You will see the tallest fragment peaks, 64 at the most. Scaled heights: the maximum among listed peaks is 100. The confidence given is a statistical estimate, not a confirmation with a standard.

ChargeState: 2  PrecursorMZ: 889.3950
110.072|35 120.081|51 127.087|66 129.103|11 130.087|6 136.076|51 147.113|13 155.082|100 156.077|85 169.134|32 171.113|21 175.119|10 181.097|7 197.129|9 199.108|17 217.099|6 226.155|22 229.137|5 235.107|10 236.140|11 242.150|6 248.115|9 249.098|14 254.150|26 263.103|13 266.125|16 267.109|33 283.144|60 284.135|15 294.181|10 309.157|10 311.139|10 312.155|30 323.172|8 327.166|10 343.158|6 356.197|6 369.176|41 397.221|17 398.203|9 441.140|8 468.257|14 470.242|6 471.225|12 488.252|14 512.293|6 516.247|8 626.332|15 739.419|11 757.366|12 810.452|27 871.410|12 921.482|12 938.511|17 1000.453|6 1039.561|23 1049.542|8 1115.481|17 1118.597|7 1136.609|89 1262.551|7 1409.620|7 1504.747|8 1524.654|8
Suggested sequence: GPVDFFDENGMTALQH
Reliability: high
Formula: C78H112N20O26S
Matched intensity: 57%
Bond coverage: 12 of 15
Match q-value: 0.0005
Protein: Ankyrin repeat and MYND domain-containing protein 2 (LOC126912202, A0A9R0F1I1)
Location: 36-51
Taxon: Spodoptera frugiperda
Precursor neutral mass: 1776.775 Da
Order not fixed by the main ion series: G1-P2, G10-T12
Labelled peaks: 156.077 (y1), 284.135 (y2), 397.221 (y3), 468.257 (y4), 757.366 (y7), 871.410 (y8), 1000.453 (y9), 1115.481 (y10), 1262.551 (y11), 1409.620 (y12), 1524.654 (y13), 155.082 (b2), 254.150 (b3), 369.176 (b4), 516.247 (b5), 266.125 (y2-H2O), 267.109 (y2-NH3), 236.140 (b3-H2O), 127.087 (a2), 226.155 (a3), 488.252 (a5), 169.134 (internal PV-CO), 197.129 (internal PV), 235.107 (internal DF-CO), 242.150 (internal LQ), 263.103 (internal DF), 312.155 (internal PVD), 110.072 (immonium H), 120.081 (immonium F)

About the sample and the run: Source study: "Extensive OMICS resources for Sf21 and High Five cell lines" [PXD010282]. The study's record names Spodoptera frugiperda and Trichoplusia ni. Proteogenomic resource study building genome assemblies and gene predictions for the insect cell lines Sf21 (Spodoptera frugiperda) and High Five (Trichoplusia ni). Deep proteomes of each cell line were acquired to validate predicted genes; there is no experimental treatment. Sample details: strain: Sf21; material: cells; extract: tryptic peptides, high pH reversed-phase prefractionated; method: MaxQuant Andromeda peak list, HCD FTMS. Peptides were generated by digestion with trypsin. Fragment peaks have been charge-reduced to 1+ wherever their charge could be determined.